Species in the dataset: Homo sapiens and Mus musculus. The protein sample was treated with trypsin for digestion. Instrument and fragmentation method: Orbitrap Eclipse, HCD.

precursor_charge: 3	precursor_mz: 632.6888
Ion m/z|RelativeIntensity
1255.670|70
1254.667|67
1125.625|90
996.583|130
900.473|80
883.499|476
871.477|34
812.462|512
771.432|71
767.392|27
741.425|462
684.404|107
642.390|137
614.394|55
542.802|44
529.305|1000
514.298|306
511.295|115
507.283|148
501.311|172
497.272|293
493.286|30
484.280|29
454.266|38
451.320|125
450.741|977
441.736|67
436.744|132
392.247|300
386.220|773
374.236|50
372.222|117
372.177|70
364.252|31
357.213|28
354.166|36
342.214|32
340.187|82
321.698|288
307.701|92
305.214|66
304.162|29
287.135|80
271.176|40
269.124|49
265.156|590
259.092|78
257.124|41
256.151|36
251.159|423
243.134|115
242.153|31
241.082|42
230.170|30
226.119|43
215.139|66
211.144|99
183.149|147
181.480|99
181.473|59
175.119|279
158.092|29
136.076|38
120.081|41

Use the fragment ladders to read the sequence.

The uncharged mass of the precursor at m/z 632.6888 (3+) is 1895.045 Da.

Reading from the C-terminal end, the y series starts at water plus a proton (19.018):
y1 175.119: +156.101 = R
y2 304.162: +129.043 = E
y4 514.298: +210.136 = a gap consistent with L/I + P
y6 684.404: +170.106 = a gap consistent with A + V, or G + L/I
y7 741.425: +57.021 = G
y8 812.462: +71.037 = A
y9 883.499: +71.037 = A
y10 996.583: +113.084 = L/I
y11 1125.625: +129.042 = E
y12 1254.667: +129.042 = E
What remains between the final y ion and the whole peptide (MH+)? 641.38 = residues left unassigned

Stepping through the b ions from the N-terminus, beginning from a proton (1.007):
b1 392.247: +391.240 = S with the terminal +304.21
b2 529.305: +137.058 = H
b3 642.390: +113.085 = L/I
b4 771.432: +129.042 = E
b5 900.473: +129.041 = E

These singly charged ions give only part of the sequence: [TMTpro]-SHLEELAAG[170.106][210.136]ER. Mass does not tell L from I, so L stands for either.

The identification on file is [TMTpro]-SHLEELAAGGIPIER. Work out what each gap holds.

GI weighs 170.106, for the gap of 170.106.
PI weighs 210.137, for the gap of 210.136.
Its calculated mass is 1895.044 Da, and the precursor gives 1895.045.

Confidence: 0.99
Fragment matches: {"158.092": "y1-17", "175.119": "y1", "183.149": "int IP-28", "211.144": "int IP", "215.139": "int LE-28", "241.082": "int EE-18", "243.134": "int LE", "256.151": "b2-18^2", "257.124": "int AAGG", "259.092": "int EE", "265.156": "b2^2", "287.135": "y2-17", "304.162": "y2", "305.214": "intact tag", "321.698": "b3^2", "340.187": "int PIE", "354.166": "int LEE-18", "364.252": "a1", "372.177": "int LEE", "386.220": "b4^2", "392.247": "b1", "441.736": "b5-18^2", "450.741": "b5^2", "497.272": "y4-17", "501.311": "a2", "507.283": "b6^2", "511.295": "b2-18", "514.298": "y4", "529.305": "b2", "542.802": "b7^2", "614.394": "a3", "642.390": "b3", "684.404": "y6", "741.425": "y7", "771.432": "b4", "812.462": "y8", "883.499": "y9", "900.473": "b5", "996.583": "y10", "1125.625": "y11", "1254.667": "y12", "1255.670": "y12 M+1"}